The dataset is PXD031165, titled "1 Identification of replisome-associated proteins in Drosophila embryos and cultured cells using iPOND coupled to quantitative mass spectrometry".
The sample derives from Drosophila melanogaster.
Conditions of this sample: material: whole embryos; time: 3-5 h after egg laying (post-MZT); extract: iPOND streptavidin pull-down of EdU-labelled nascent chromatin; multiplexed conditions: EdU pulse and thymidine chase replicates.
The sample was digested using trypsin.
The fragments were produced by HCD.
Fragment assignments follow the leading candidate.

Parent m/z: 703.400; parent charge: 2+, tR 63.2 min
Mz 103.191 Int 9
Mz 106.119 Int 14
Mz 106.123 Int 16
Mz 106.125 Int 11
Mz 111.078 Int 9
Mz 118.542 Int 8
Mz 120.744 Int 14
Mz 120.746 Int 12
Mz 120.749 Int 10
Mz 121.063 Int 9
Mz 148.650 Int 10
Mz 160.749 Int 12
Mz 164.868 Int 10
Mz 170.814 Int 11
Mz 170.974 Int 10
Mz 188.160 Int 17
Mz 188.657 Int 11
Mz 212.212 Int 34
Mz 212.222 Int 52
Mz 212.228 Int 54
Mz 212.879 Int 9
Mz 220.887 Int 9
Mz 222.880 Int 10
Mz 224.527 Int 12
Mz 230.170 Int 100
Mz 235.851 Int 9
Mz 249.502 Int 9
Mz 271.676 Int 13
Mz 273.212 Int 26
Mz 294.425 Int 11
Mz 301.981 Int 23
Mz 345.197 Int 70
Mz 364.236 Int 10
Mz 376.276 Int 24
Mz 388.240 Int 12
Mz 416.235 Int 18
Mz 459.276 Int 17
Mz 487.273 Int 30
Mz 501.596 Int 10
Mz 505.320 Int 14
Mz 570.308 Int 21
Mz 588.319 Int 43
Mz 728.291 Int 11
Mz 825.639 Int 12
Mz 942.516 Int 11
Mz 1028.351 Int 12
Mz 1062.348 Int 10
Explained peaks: 230.170 tag ion; 345.197 b1; 376.276 y1; 388.240 a2; 416.235 b2; 459.276 a3; 487.273 b3; 505.320 y2; 570.308 b4-H2O; 588.319 b4
Top candidate: [TMT6plex]-DAATIAEEK[TMT6plex] - high
Modifications: a TMT 6/10/11-plex tag on the N-terminus and a TMT 6/10/11-plex tag on K9; Calculated mass: 1404.7866 Da; Share of listed intensity explained: 39%; Bond coverage: 6 of 8; Protein match: RE69804p (Tpr2, Q8IGL2); Residues: 44-52; Observed mass: 1404.785 Da; Residues the ladder does not order: I5-E7